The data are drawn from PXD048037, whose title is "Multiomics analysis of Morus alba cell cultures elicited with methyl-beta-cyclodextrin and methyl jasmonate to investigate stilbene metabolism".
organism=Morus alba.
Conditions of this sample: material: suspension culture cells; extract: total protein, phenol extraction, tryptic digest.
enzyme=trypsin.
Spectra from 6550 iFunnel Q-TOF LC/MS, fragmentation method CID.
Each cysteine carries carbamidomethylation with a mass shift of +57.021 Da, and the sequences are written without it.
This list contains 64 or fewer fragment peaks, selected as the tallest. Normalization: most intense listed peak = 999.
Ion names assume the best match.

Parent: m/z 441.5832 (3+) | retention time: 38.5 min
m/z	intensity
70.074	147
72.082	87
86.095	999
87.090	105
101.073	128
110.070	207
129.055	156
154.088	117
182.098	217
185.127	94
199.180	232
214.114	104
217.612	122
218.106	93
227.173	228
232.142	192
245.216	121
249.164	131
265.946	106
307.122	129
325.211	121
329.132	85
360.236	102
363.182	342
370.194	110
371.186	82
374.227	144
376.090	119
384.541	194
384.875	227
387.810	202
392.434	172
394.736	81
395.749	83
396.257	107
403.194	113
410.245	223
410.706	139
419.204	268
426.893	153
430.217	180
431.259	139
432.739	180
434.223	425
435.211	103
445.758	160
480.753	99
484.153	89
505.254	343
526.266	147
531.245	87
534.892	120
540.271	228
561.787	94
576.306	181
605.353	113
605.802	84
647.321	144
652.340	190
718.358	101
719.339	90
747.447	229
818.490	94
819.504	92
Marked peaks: imm(L/I) (86.10) | y4 (434.22) | y5 (505.25) | y3 (363.18) | a2 (199.18) | b7 (747.45) | y11-17^2+ (540.27) | b2 (227.17) | y3^2+ (182.10) | imm(H) (110.07) | y2 (232.14) | y7 (647.32) | b7^2+ (374.23) | y4^2+ (217.61) | y8 (718.36) | b8 (818.49) | internal LA (185.13)
Top candidate: IIQHLAAAAAMGR
Match confidence: 99%
PTMs: none | Theoretical neutral mass: 1321.7289 Da | Explained intensity: 41% | Bonds covered: 8 of 12 | Measured neutral mass: 1321.728 Da | Stretches of unproven order: Q3-L5, G12-R13